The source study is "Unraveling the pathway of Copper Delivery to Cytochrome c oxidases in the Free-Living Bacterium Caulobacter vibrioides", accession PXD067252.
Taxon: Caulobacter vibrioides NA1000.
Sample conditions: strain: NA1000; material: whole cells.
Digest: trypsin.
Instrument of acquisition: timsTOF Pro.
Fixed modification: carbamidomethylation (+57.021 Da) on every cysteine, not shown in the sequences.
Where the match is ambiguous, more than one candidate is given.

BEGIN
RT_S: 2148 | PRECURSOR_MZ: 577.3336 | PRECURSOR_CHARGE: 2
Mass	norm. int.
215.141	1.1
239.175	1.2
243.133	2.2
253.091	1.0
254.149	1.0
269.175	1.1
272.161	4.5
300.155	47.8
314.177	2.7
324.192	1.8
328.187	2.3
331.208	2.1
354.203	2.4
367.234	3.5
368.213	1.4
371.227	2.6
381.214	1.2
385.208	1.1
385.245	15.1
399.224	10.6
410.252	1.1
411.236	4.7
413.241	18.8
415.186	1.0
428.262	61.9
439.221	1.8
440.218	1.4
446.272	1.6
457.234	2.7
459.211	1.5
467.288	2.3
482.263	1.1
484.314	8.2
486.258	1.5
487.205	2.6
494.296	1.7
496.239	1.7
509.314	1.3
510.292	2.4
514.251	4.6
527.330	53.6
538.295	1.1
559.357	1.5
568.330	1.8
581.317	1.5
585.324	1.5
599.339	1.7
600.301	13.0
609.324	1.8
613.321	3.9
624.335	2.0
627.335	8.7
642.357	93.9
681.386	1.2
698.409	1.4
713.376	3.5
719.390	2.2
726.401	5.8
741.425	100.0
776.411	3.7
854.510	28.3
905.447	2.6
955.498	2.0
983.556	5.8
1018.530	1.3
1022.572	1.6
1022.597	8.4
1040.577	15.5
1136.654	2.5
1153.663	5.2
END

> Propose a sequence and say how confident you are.
1. LGEIVDVPVGR (high, 99%)

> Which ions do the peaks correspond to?
215.141: internal EI-CO | 243.133: internal EI | 254.149: internal PVG | 272.161: a3 | 300.155: b3 | 328.187: internal IVD | 331.208: y3 | 385.245: a4 | 399.224: internal GEIV | 410.252: y4-H2O | 411.236: y4-NH3 | 413.241: b4 | 428.262: y4 | 494.296: b5-H2O | 527.330: y5 | 568.330: precursor-H2O++ | 599.339: a6 | 609.324: b6-H2O | 627.335: b6 | 642.357: y6 | 698.409: a7 | 726.401: b7 | 741.425: y7 | 854.510: y8 | 983.556: y9 | 1022.572: y10-H2O | 1040.577: y10 | 1153.663: precursor
Likely also present: HDPHLLIEGCLIASR, charge 3, m/z 577.64; its peaks: 253.091: b2 | 446.272: y4 | 487.205: b4 | 559.357: y5 | 713.376: b6 | 719.390: y6 | 776.411: y7 | 905.447: y8 | 955.498: b8 | 1018.530: y9